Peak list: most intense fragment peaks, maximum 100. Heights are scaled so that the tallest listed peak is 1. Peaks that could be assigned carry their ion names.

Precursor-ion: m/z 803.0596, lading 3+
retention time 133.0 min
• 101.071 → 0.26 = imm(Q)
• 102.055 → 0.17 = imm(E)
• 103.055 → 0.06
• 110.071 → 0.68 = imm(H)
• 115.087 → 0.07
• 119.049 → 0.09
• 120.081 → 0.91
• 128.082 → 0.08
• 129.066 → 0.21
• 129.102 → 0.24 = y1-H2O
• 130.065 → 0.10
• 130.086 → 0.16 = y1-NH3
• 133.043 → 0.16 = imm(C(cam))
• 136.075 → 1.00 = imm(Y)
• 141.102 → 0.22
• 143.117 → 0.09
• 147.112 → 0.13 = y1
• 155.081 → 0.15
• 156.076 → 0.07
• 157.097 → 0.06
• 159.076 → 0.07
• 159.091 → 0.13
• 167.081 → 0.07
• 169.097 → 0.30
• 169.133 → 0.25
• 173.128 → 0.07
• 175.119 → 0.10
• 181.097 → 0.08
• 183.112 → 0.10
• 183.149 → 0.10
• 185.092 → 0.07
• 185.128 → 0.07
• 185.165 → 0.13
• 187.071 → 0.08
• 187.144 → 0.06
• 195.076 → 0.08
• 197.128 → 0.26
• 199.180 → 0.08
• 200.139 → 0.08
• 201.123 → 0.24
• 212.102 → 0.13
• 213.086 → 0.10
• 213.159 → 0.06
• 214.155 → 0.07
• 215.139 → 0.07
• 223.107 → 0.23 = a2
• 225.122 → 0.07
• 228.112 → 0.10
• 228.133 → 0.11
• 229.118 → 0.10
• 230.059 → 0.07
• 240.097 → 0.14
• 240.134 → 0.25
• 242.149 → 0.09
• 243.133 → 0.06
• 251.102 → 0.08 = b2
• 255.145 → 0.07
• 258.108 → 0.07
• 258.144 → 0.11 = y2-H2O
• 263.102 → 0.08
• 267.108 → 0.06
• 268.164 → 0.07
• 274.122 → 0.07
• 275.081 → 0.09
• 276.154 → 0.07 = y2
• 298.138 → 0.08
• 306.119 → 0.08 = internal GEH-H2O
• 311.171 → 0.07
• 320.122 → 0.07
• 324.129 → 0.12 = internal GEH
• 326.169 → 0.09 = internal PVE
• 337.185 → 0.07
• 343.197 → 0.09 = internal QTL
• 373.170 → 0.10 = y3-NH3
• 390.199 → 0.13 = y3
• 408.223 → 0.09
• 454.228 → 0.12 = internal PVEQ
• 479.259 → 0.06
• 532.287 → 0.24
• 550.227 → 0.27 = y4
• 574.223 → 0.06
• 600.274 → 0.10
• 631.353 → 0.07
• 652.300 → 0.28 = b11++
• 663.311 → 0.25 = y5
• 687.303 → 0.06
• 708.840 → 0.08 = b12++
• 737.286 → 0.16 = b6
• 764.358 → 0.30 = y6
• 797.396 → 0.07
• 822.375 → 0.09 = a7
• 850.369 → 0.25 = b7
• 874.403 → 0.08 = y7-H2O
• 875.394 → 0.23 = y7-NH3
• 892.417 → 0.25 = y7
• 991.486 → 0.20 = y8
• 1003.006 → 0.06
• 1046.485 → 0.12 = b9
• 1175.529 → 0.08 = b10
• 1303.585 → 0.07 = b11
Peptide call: YSYGEHIPVEQLVQTLC[+57.0215]NEK (confident, 99%)
Mods: carbamidomethylation on C17 | Formula: C106H163N27O35S | Calculated monoisotopic mass: 2406.1526 Da | Explained intensity: 47% | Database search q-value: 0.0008 | Protein match: Proteasome subunit alpha type (bma-pas-3, A0A0K0JRP3) | Residues: 99-118

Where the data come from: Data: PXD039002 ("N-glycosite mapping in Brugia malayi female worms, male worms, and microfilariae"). The sample analysed here came from Brugia malayi. Experimental condition: material: microfilariae; time: microfilariae; treatment: PNGase F deglycosylation in 18O water; extract: total tryptic peptides (no enrichment). The peptides come from proteins digested with trypsin. Recorded with HCD fragmentation (instrument: Q Exactive).